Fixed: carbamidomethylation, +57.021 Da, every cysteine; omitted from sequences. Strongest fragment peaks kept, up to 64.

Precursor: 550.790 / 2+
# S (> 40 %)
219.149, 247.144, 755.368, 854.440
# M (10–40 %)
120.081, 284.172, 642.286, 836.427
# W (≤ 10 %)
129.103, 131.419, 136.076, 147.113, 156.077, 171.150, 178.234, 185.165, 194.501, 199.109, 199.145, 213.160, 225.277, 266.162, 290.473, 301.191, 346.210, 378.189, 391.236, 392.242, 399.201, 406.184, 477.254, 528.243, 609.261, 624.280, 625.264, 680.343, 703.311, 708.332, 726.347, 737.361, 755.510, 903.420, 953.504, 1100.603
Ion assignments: 147.11 [y1], 284.17 [y2], 399.20 [y3], 528.24 [y4], 642.29 [y5], 755.37 [y6], 378.19 [y6^2], 854.44 [y7], 953.50 [y8], 477.25 [y8^2], 247.14 [b2], 346.21 [b3], 129.10 [y1-H2O], 266.16 [y2-H2O], 624.28 [y5-H2O], 625.26 [y5-NH3], 737.36 [y6-H2O], 836.43 [y7-H2O], 219.15 [a2], 171.15 [int(VV-CO)], 185.17 [int(VL-CO)], 199.15 [int(VV)], 213.16 [int(VL)], 120.08 [Imm-F]
Match: FVVLNEDHK, 99%
Modified residues: none
Molecular formula: C50H77N13O15
Intensity explained: 88%
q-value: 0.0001
From protein: Flavin reductase (NADPH) (LOC113504959, A0A7E5WRL5)
Protein positions: 125-133
Taxon: Trichoplusia ni
Order not fixed by the main ion series: none

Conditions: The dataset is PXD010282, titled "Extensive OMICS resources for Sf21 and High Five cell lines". The study covers Spodoptera frugiperda and Trichoplusia ni. Conditions of this sample: strain: High Five; material: cells; extract: tryptic peptides, high pH reversed-phase prefractionated; method: MaxQuant Andromeda peak list, HCD FTMS. Peptides were generated by digestion with trypsin. Where isotope peaks gave a fragment's charge, it was converted to its singly charged m/z.